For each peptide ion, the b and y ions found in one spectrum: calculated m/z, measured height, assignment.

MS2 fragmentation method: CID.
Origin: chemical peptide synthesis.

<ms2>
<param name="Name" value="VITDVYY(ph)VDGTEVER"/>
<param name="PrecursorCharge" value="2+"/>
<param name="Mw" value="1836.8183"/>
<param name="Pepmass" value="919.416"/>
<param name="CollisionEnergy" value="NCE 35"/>
<ions>
  <Peak peak_mz="1310.530" rel_int="100" ion="y10"/>
  <Peak peak_mz="904.437" rel_int="60" ion="y8"/>
  <Peak peak_mz="1147.467" rel_int="60" ion="y9"/>
  <Peak peak_mz="805.369" rel_int="54" ion="y7"/>
  <Peak peak_mz="690.342" rel_int="42" ion="y6"/>
  <Peak peak_mz="1148.491" rel_int="41" ion="b9"/>
  <Peak peak_mz="813.340" rel_int="37" ion="y13 2+"/>
  <Peak peak_mz="1033.464" rel_int="30" ion="b8"/>
  <Peak peak_mz="869.882" rel_int="28" ion="y14 2+"/>
  <Peak peak_mz="528.303" rel_int="24" ion="b5"/>
  <Peak peak_mz="691.366" rel_int="22" ion="b6"/>
  <Peak peak_mz="1409.599" rel_int="14" ion="y11"/>
  <Peak peak_mz="1306.560" rel_int="13" ion="b11"/>
  <Peak peak_mz="532.273" rel_int="12" ion="y4"/>
  <Peak peak_mz="934.396" rel_int="12" ion="b7"/>
  <Peak peak_mz="1524.625" rel_int="12" ion="y12"/>
  <Peak peak_mz="633.320" rel_int="11" ion="y5"/>
  <Peak peak_mz="1205.513" rel_int="11" ion="b10"/>
  <Peak peak_mz="1663.714" rel_int="10" ion="b14"/>
  <Peak peak_mz="403.230" rel_int="9" ion="y3"/>
  <Peak peak_mz="705.303" rel_int="9" ion="y11 2+"/>
  <Peak peak_mz="429.234" rel_int="8" ion="b4"/>
  <Peak peak_mz="1534.671" rel_int="8" ion="b13"/>
  <Peak peak_mz="304.162" rel_int="7" ion="y2"/>
  <Peak peak_mz="655.769" rel_int="7" ion="y10 2+"/>
  <Peak peak_mz="1625.673" rel_int="6" ion="y13"/>
  <Peak peak_mz="762.816" rel_int="4" ion="y12 2+"/>
  <Peak peak_mz="1435.603" rel_int="4" ion="b12"/>
  <Peak peak_mz="314.207" rel_int="3" ion="b3"/>
  <Peak peak_mz="574.237" rel_int="3" ion="y9 2+"/>
</ions>
</ms2>

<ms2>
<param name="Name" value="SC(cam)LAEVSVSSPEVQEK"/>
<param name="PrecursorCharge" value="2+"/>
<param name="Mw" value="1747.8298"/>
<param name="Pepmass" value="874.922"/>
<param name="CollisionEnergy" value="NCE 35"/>
<ions>
  <Peak peak_mz="903.442" rel_int="100" ion="y8"/>
  <Peak peak_mz="729.378" rel_int="86" ion="y6"/>
  <Peak peak_mz="816.410" rel_int="75" ion="y7"/>
  <Peak peak_mz="1089.542" rel_int="72" ion="y10"/>
  <Peak peak_mz="1002.510" rel_int="36" ion="y9"/>
  <Peak peak_mz="660.302" rel_int="27" ion="b6"/>
  <Peak peak_mz="1188.611" rel_int="23" ion="y11"/>
  <Peak peak_mz="846.403" rel_int="22" ion="b8"/>
  <Peak peak_mz="933.435" rel_int="14" ion="b9"/>
  <Peak peak_mz="747.334" rel_int="12" ion="b7"/>
  <Peak peak_mz="1317.653" rel_int="11" ion="y12"/>
  <Peak peak_mz="1345.630" rel_int="11" ion="b13"/>
  <Peak peak_mz="1020.467" rel_int="10" ion="b10"/>
  <Peak peak_mz="404.214" rel_int="8" ion="y3"/>
  <Peak peak_mz="561.234" rel_int="8" ion="b5"/>
  <Peak peak_mz="1473.689" rel_int="8" ion="b14"/>
  <Peak peak_mz="1602.732" rel_int="7" ion="b15"/>
  <Peak peak_mz="503.282" rel_int="6" ion="y4"/>
  <Peak peak_mz="1388.690" rel_int="6" ion="y13"/>
  <Peak peak_mz="361.154" rel_int="4" ion="b3"/>
  <Peak peak_mz="432.191" rel_int="4" ion="b4"/>
  <Peak peak_mz="632.325" rel_int="4" ion="y5"/>
  <Peak peak_mz="1246.562" rel_int="3" ion="b12"/>
  <Peak peak_mz="1501.774" rel_int="3" ion="y14"/>
  <Peak peak_mz="276.155" rel_int="1" ion="y2"/>
</ions>
</ms2>

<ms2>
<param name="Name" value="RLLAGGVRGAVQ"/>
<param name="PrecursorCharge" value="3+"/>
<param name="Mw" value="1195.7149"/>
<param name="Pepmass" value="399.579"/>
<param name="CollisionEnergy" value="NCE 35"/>
<ions>
  <Peak peak_mz="525.830" rel_int="100" ion="b11 2+"/>
  <Peak peak_mz="476.296" rel_int="18" ion="b10 2+"/>
  <Peak peak_mz="147.076" rel_int="8" ion="y1"/>
  <Peak peak_mz="412.267" rel_int="3" ion="b8 2+"/>
  <Peak peak_mz="246.145" rel_int="2" ion="y2"/>
</ions>
</ms2>

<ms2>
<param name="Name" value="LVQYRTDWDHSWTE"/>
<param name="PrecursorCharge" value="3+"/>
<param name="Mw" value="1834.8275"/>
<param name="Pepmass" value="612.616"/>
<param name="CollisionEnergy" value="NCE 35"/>
<ions>
  <Peak peak_mz="812.345" rel_int="100" ion="y12 2+"/>
  <Peak peak_mz="844.894" rel_int="63" ion="b13 2+"/>
  <Peak peak_mz="794.371" rel_int="25" ion="b12 2+"/>
  <Peak peak_mz="748.315" rel_int="18" ion="y11 2+"/>
  <Peak peak_mz="861.879" rel_int="6" ion="y13 2+"/>
  <Peak peak_mz="213.160" rel_int="5" ion="b2"/>
  <Peak peak_mz="249.108" rel_int="3" ion="y2"/>
  <Peak peak_mz="701.331" rel_int="3" ion="b11 2+"/>
  <Peak peak_mz="341.218" rel_int="2" ion="b3"/>
  <Peak peak_mz="438.732" rel_int="2" ion="b7 2+"/>
  <Peak peak_mz="538.209" rel_int="2" ion="y8 2+"/>
  <Peak peak_mz="589.285" rel_int="2" ion="b9 2+"/>
  <Peak peak_mz="657.815" rel_int="2" ion="b10 2+"/>
  <Peak peak_mz="666.784" rel_int="2" ion="y10 2+"/>
  <Peak peak_mz="480.696" rel_int="1" ion="y7 2+"/>
  <Peak peak_mz="504.282" rel_int="1" ion="b4"/>
  <Peak peak_mz="960.385" rel_int="1" ion="y7"/>
</ions>
</ms2>

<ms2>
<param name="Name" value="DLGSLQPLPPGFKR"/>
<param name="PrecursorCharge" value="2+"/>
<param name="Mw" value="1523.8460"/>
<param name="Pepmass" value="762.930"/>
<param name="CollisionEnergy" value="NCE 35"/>
<ions>
  <Peak peak_mz="911.546" rel_int="100" ion="y8"/>
  <Peak peak_mz="701.409" rel_int="57" ion="y6"/>
  <Peak peak_mz="705.417" rel_int="31" ion="y13 2+"/>
  <Peak peak_mz="1039.605" rel_int="14" ion="y9"/>
  <Peak peak_mz="824.451" rel_int="11" ion="b8"/>
  <Peak peak_mz="648.875" rel_int="10" ion="y12 2+"/>
  <Peak peak_mz="614.314" rel_int="9" ion="b6"/>
  <Peak peak_mz="576.848" rel_int="8" ion="y10 2+"/>
  <Peak peak_mz="486.256" rel_int="6" ion="b5"/>
  <Peak peak_mz="604.357" rel_int="5" ion="y5"/>
  <Peak peak_mz="373.172" rel_int="4" ion="b4"/>
  <Peak peak_mz="814.493" rel_int="4" ion="y7"/>
  <Peak peak_mz="456.277" rel_int="2" ion="y8 2+"/>
  <Peak peak_mz="620.364" rel_int="2" ion="y11 2+"/>
  <Peak peak_mz="711.367" rel_int="2" ion="b7"/>
  <Peak peak_mz="1152.689" rel_int="2" ion="y10"/>
  <Peak peak_mz="1350.742" rel_int="2" ion="b13"/>
  <Peak peak_mz="229.118" rel_int="1" ion="b2"/>
  <Peak peak_mz="286.140" rel_int="1" ion="b3"/>
  <Peak peak_mz="450.282" rel_int="1" ion="y3"/>
  <Peak peak_mz="507.304" rel_int="1" ion="y4"/>
  <Peak peak_mz="520.306" rel_int="1" ion="y9 2+"/>
  <Peak peak_mz="675.874" rel_int="1" ion="b13 2+"/>
  <Peak peak_mz="1222.647" rel_int="1" ion="b12"/>
</ions>
</ms2>

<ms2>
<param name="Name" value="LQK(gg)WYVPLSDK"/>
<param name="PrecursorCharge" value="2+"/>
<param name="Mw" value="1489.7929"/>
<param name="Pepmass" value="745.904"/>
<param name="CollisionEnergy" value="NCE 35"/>
<ions>
  <Peak peak_mz="559.309" rel_int="100" ion="y5"/>
  <Peak peak_mz="625.332" rel_int="58" ion="y9 2+"/>
  <Peak peak_mz="932.499" rel_int="56" ion="b6"/>
  <Peak peak_mz="1007.520" rel_int="45" ion="y8"/>
  <Peak peak_mz="821.440" rel_int="34" ion="y7"/>
  <Peak peak_mz="484.288" rel_int="29" ion="b3"/>
  <Peak peak_mz="689.362" rel_int="26" ion="y10 2+"/>
  <Peak peak_mz="658.377" rel_int="25" ion="y6"/>
  <Peak peak_mz="1249.658" rel_int="23" ion="y9"/>
  <Peak peak_mz="670.367" rel_int="16" ion="b4"/>
  <Peak peak_mz="833.430" rel_int="12" ion="b5"/>
  <Peak peak_mz="349.172" rel_int="6" ion="y3"/>
  <Peak peak_mz="1142.636" rel_int="5" ion="b8"/>
  <Peak peak_mz="242.150" rel_int="4" ion="b2"/>
  <Peak peak_mz="466.753" rel_int="3" ion="b6 2+"/>
  <Peak peak_mz="1229.668" rel_int="3" ion="b9"/>
  <Peak peak_mz="1344.695" rel_int="3" ion="b10"/>
  <Peak peak_mz="262.140" rel_int="2" ion="y2"/>
  <Peak peak_mz="462.256" rel_int="2" ion="y4"/>
  <Peak peak_mz="571.821" rel_int="2" ion="b8 2+"/>
  <Peak peak_mz="615.338" rel_int="2" ion="b9 2+"/>
  <Peak peak_mz="672.851" rel_int="2" ion="b10 2+"/>
  <Peak peak_mz="1029.552" rel_int="1" ion="b7"/>
</ions>
</ms2>

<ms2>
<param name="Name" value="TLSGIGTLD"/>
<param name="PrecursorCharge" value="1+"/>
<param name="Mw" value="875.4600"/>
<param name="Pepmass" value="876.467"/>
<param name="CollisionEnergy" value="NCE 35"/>
<ions>
  <Peak peak_mz="662.336" rel_int="100" ion="y7"/>
  <Peak peak_mz="743.430" rel_int="97" ion="b8"/>
  <Peak peak_mz="575.304" rel_int="42" ion="y6"/>
  <Peak peak_mz="630.346" rel_int="39" ion="b7"/>
  <Peak peak_mz="472.277" rel_int="33" ion="b5"/>
  <Peak peak_mz="529.298" rel_int="27" ion="b6"/>
  <Peak peak_mz="518.282" rel_int="18" ion="y5"/>
  <Peak peak_mz="405.198" rel_int="9" ion="y4"/>
  <Peak peak_mz="359.193" rel_int="3" ion="b4"/>
</ions>
</ms2>